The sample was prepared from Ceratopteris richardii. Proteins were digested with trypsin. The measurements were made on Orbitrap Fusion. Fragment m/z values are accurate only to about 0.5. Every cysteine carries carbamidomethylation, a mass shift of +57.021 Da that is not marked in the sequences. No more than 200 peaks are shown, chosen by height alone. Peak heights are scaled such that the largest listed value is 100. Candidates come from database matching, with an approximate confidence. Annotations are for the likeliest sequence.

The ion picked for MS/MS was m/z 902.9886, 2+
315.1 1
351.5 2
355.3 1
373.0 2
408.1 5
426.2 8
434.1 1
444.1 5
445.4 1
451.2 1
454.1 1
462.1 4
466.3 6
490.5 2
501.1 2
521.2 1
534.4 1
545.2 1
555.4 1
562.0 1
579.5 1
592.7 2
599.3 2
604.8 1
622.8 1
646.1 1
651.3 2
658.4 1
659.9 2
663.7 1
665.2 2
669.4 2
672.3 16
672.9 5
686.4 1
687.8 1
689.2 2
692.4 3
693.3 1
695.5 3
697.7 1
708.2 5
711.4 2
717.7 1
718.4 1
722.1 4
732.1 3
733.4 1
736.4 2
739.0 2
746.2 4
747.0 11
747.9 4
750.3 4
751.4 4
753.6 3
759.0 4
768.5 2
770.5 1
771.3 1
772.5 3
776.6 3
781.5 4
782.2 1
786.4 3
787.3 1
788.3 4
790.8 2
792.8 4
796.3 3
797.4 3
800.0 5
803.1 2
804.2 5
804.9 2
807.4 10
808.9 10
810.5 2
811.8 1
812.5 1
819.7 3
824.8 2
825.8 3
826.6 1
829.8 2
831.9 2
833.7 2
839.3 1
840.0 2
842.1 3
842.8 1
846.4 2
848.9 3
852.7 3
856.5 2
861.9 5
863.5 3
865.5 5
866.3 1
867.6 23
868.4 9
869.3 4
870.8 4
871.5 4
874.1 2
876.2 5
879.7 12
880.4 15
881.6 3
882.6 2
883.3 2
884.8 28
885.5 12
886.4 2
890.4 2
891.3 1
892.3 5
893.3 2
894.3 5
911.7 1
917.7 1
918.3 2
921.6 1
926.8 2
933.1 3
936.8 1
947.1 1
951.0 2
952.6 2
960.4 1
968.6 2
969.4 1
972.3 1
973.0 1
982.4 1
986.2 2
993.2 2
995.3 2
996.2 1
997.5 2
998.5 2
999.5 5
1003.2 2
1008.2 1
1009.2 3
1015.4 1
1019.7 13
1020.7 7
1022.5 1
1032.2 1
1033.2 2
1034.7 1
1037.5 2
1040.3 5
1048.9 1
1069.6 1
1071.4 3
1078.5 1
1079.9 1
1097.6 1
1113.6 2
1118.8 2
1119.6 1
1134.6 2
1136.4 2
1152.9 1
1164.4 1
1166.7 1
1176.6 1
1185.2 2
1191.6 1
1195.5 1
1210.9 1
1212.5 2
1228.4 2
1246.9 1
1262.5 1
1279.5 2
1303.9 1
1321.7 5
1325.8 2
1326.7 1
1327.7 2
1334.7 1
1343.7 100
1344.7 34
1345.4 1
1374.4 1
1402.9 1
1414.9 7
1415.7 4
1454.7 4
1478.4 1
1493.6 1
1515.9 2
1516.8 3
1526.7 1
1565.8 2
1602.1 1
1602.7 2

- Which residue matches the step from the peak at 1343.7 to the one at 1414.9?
  Subtraction gives 71.2, which matches the residue mass of alanine (A) (71.0).

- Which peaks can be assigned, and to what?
  y4 at 466.3 | y6 +LL at 692.4 | y7 +D at 807.4 | y9 +LV at 1019.7 | y12 +PQV at 1343.7 | y12^2+ at 672.3 | y13 +A at 1414.9 | y15^2+ +TT at 808.9 | b8 at 786.4 | b14 at 1454.7 | b7-H2O at 669.4 | b8-H2O at 768.5 | b13-H2O at 1321.7 | y6 13C at 693.3 | b8 13C at 787.3 | y9 13C at 1020.7 | y12 13C at 1344.7 | y13 13C at 1415.7

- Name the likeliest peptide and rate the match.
  TSTTAPQVLVDLLDFGK [99%]

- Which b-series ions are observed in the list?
  b8 and b14.

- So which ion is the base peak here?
  The m/z 1343.7 peak is y12, meaning the last 12 residues (PQVLVDLLDFGK), charge 1+.

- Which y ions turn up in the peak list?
  y4, y6, y7, y9, y12, y13 and y15.

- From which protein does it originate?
  3-hydroxyacyl-CoA dehydrogenase (KP509_02G107100, A0A8T2VD16), residues 462 to 478.